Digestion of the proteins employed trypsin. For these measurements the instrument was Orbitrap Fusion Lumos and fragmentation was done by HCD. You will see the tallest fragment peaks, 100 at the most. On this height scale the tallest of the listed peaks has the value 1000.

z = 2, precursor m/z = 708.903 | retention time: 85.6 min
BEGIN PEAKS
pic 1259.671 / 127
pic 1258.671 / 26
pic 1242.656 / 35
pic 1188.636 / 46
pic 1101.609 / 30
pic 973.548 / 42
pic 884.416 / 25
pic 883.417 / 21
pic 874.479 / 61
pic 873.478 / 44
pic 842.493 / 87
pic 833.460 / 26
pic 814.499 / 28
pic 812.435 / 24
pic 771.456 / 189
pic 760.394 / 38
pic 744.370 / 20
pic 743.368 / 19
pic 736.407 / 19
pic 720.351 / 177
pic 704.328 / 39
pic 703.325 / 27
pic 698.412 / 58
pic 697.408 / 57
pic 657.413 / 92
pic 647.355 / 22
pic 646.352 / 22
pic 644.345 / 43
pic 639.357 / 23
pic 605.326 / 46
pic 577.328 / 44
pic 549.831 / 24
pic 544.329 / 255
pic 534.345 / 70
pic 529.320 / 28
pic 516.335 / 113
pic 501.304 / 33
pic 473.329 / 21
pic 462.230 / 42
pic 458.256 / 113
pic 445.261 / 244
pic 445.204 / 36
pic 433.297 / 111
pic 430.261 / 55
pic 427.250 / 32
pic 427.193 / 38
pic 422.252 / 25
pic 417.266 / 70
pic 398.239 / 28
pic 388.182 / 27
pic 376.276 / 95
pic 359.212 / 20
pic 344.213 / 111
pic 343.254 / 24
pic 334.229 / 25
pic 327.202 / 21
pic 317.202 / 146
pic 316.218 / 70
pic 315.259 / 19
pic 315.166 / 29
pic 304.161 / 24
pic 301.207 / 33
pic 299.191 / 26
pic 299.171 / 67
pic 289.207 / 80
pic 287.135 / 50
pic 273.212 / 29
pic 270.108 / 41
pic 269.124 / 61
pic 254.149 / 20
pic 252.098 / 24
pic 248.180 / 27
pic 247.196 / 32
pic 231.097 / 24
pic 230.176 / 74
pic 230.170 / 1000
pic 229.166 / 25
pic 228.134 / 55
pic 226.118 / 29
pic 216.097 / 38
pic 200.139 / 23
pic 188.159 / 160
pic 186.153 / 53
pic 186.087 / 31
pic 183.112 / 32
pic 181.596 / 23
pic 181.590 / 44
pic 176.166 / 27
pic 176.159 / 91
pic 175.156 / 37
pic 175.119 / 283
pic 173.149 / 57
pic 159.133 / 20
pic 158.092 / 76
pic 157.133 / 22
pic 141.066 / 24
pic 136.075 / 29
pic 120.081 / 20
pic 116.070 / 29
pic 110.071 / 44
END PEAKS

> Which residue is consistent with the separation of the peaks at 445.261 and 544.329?
For a gap of 99.068, the match is valine (V), with residue mass 99.068.

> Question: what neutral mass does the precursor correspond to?
Mass (neutral) 1415.791 Da, computed as (m/z − 1.00728) × 2.

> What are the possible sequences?
- (tmt)-SQVINAIGTER (very strong)

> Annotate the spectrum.
175.119 → y1
304.161 → y2
462.230 → y4
646.352 → y6
760.394 → y7
873.478 → y8
317.202 → b1
445.261 → b2
544.329 → b3
657.413 → b4
771.456 → b5
842.493 → b6
158.092 → y1-NH3
287.135 → y2-NH3
388.182 → y3-NH3
445.204 → y4-NH3
315.166 → y6-NH3++
743.368 → y7-NH3
427.250 → b2-H2O
289.207 → a1
417.266 → a2
516.335 → a3
814.499 → a6
299.171 → INA internal
327.202 → VIN internal
398.239 → VINA internal
230.170 → whole tag
Probable second peptide in the scan: (tmt)-NNFDYTGK(tmt) (2+, m/z 708.88): y1 376.276, y2 433.297, b2 458.256, y3 534.345, b3 605.326, y4 697.408, b4 720.351, y5 812.435, b5 883.417